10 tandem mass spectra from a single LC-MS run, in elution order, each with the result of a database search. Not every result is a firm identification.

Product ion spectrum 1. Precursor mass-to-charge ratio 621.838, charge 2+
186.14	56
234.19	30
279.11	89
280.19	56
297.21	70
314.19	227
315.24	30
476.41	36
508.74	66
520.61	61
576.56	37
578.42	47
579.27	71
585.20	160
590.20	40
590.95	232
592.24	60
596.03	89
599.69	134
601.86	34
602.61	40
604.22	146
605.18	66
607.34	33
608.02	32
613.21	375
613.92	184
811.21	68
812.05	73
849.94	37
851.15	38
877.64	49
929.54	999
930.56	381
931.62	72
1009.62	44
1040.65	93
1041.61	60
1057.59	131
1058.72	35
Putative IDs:
#1 [Carbamidomethyl]-KQPNLEEISK (medium, 65%)
#2 K[Carbamidomethyl]QPNLEEISK (very low, 25%)
Identified fragments, assuming the first: b1 186.14, y2 234.19, b2-NH3 297.21, b2 314.19, y4 476.41, parent-H2O++ 613.21, y8 929.54, y8 isotope 930.56, b8 1009.62, y9 1057.59, y9 isotope 1058.72

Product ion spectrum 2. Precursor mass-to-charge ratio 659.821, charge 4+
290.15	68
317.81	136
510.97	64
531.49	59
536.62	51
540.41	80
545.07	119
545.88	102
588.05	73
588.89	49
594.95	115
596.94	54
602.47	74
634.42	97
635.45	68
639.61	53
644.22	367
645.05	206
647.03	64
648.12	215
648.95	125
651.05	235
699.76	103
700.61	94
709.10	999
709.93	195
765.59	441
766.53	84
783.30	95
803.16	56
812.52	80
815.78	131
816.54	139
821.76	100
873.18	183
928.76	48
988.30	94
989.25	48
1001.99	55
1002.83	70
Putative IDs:
#1 M[Oxidation]T[Dehydrated]FKQEENTIEVVRPSDSKEDR (very low, 35%)
#2 M[Oxidation]TFKQEE[Dehydrated]NTIEVVRPSDSKEDR (very low, 35%)
#3 M[Oxidation]TFKQE[Dehydrated]ENTIEVVRPSDSKEDR (very low, 20%)
#4 other (very low, 10%)
Identified fragments, assuming the first: y2 290.15, b5++ or y5++ 317.81, y10++ 594.95, y5 or b5 634.42, y11++ 644.22, y12++ 709.10, y13++ 765.59, b20+++ 783.30, b21+++ 821.76, y15++ 873.18, b8-H2O 988.30, b8-H2O isotope 989.25

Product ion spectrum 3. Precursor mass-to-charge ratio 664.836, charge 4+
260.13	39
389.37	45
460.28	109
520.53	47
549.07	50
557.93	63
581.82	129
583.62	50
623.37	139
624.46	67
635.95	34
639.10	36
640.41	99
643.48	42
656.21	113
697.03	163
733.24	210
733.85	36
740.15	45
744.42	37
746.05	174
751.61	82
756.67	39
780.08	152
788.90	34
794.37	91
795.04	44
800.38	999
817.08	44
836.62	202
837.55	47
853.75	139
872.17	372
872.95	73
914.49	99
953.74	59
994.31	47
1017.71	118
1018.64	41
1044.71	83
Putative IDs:
#1 [Carbamidomethyl]-AREELSSDKLEENIAYQYATIR (very low, 30%)
#2 other (medium, 70%)
Identified fragments: y3 389.37, y4 460.28, b15+++ 581.82, y5 623.37, y5 isotope 624.46, b5 656.21, b18+++ 733.24, y6 751.61, b13++ 780.08, b14++ 836.62, b15++ 872.17, y7 914.49, b16++ 953.74, b17++ 1017.71

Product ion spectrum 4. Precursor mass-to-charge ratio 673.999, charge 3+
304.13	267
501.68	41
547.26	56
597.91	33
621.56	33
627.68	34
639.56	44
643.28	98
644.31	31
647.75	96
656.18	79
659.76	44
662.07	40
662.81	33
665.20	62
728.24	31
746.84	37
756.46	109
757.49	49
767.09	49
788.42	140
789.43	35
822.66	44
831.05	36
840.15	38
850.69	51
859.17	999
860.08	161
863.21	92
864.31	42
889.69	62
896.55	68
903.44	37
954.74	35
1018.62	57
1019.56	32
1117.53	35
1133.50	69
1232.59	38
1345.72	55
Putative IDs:
#1 M[Oxidation]IGQT[Dehydrated]NLFDDVLKQDER (medium, 65%)
#2 M[Oxidation]IGQTNLFD[Dehydrated]DVLKQDER (very low, 10%)
#3 other (very low, 25%)
Identified fragments, assuming the first: y2 304.13, y8++ 501.68, y4 547.26, b6 643.28, b6 isotope 644.31, y12++ 746.84, b7 756.46, b7 isotope 757.49, y6 788.42, y6 isotope 789.43, b15++ 859.17, b8 903.44, b9 1018.62, b9 isotope 1019.56, y9 1117.53, b10 1133.50, b11 1232.59, b12 1345.72

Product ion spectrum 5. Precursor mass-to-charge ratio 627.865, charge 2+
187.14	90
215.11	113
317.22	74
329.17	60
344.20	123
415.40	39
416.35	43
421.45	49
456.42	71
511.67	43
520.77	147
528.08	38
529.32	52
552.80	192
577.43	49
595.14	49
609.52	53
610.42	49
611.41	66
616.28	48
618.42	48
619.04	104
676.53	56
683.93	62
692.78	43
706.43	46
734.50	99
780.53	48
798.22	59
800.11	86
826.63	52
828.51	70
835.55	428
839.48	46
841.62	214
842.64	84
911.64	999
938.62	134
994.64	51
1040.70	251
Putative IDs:
#1 TLQ[Deamidated]PGLDLVGKI (fairly high, 90%)
Matched intensity: 53%; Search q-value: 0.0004
Identified fragments: a2 187.14, b2 215.11, y3 317.22, b3 344.20, y4 416.35, y9++ 456.42, y10++ 520.77, y5 529.32, y11++ 577.43, b6 611.41, parent-H2O++ 619.04, b8 839.48, y9 911.64, b9 938.62, y10 1040.70

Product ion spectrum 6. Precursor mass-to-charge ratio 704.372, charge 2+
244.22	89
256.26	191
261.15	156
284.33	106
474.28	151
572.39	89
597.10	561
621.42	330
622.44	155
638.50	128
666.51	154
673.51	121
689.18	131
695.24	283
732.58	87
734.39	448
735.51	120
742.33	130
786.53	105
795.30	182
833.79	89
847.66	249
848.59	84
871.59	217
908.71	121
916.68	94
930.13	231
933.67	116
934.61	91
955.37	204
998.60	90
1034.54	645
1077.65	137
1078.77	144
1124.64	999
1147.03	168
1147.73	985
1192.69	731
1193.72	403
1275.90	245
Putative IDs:
#1 [Carbamidomethyl]-LISELEEYIKN (medium, 70%)
#2 other (very low, 30%)
Identified fragments: y2-NH3 244.22, a2 256.26, y2 261.15, b2 284.33, b10++ 638.50, y5 666.51, b6 742.33, y6 795.30, b7 871.59, y7 908.71, b8 1034.54, y9 1124.64, b9 1147.73, b10 1275.90

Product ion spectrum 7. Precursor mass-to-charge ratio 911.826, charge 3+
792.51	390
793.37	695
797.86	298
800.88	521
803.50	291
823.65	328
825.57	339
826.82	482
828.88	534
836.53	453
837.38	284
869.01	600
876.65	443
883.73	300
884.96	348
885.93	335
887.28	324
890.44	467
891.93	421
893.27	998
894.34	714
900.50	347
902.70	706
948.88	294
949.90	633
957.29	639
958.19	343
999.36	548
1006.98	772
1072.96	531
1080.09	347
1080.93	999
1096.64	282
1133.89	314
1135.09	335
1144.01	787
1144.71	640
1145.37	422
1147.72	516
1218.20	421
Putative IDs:
#1 LANFGAFVEIAP[Oxidation]GVQGLVHISEIAHK (low, 40%)
#2 other (low, 60%)
Identified fragments: y15++ 800.88, b8-NH3 803.50, y16++ 836.53, y17++ 893.27, b18++ 900.50, y18-H2O++ or y18-NH3++ 948.88, y19++ 1006.98, y20++ 1080.93, b22++ 1133.89, y22++ 1144.71, y23++ 1218.20

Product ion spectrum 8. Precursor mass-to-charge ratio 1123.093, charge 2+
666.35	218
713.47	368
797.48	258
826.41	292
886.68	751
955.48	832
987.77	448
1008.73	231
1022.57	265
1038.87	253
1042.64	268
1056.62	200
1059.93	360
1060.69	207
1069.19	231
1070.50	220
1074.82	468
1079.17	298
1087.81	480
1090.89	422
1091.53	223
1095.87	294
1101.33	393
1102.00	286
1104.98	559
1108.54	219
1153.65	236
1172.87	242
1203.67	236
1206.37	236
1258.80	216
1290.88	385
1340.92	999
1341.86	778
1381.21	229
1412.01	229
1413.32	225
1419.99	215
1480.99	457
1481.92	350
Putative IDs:
#1 [Carbamidomethyl]-VAWEVALESESTPTSLVLTR (very low, 35%)
#2 other (medium, 65%)
Identified fragments: b6 713.47, b7 826.41, y8 886.68, b8 955.48, y9 987.77, b9 1042.64, y10 1074.82, b10-H2O 1153.65, y11 1203.67, b11 1258.80, y12 1290.88, y13 1419.99

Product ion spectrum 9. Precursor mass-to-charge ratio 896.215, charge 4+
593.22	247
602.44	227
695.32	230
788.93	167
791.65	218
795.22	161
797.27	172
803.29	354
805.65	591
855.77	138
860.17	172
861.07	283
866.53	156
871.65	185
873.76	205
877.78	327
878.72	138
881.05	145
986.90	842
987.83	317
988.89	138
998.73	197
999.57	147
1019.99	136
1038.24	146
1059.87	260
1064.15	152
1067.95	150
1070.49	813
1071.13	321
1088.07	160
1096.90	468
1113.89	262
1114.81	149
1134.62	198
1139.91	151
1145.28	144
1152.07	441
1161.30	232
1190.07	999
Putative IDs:
#1 KDGTSIHYSTLGEGYPIVLIHTVLDNYSVFNK as its M+1 isotope (medium, 65%)
#2 KDGTSIHYSTLGEGYPIVLIHTVLDNYSVFN[Deamidated]K (very low, 10%)
#3 KDGTSIHYSTLGEGYPIVLIHTVLDN[Deamidated]YSVFNK (very low, 10%)
Identified fragments, assuming the first: b6 602.44, b15++ 805.65, y7 871.65, y17++ 986.90, y19++ 1096.90, y31+++ 1152.07, y20++ 1161.30, y21++ 1190.07

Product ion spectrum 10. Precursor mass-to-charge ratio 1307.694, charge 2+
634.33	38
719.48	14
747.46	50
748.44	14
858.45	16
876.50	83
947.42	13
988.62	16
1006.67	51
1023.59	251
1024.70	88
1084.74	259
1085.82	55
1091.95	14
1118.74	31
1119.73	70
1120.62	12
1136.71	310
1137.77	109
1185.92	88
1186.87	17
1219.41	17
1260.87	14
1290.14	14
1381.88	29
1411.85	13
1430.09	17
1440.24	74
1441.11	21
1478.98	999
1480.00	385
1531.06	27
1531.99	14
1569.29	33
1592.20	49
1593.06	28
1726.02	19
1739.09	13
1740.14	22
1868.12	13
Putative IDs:
#1 [Carbamidomethyl]-ISFNDIEFLPPVTPPNNVIAFGR (very low, 35%)
#2 other (medium, 65%)
Identified fragments: b5 634.33, b6 747.46, b6 isotope 748.44, b7 876.50, b8-NH3 1006.67, b8 1023.59, b8 isotope 1024.70, y10 1084.74, y10 isotope 1085.82, b9-H2O 1118.74, b9-NH3 1119.73, b9-NH3 isotope 1120.62, b9 1136.71, b9 isotope 1137.77, y11 1185.92, y11 isotope 1186.87, y13 1381.88, b12-H2O 1411.85, y14 1478.98, y14 isotope 1480.00, b13 1531.06, b13 isotope 1531.99, y15 1592.20, y15 isotope 1593.06

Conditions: organism=Staphylococcus aureus subsp. aureus str. Newman. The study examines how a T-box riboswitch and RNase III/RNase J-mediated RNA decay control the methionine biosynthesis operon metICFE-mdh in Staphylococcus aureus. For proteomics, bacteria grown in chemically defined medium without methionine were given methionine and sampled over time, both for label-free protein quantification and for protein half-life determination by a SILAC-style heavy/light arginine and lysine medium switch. Recorded for this sample: strain: Newman; material: cells; medium: chemically defined medium without methionine; treatment: methionine addition after methionine deprivation; dose: 10 mM methionine; time: 60 min after methionine addition; method: Orbitrap Elite, label-free. Digested with trypsin. Fragmentation = CID. Low-resolution MS/MS; allow 0.5 m/z on fragment masses.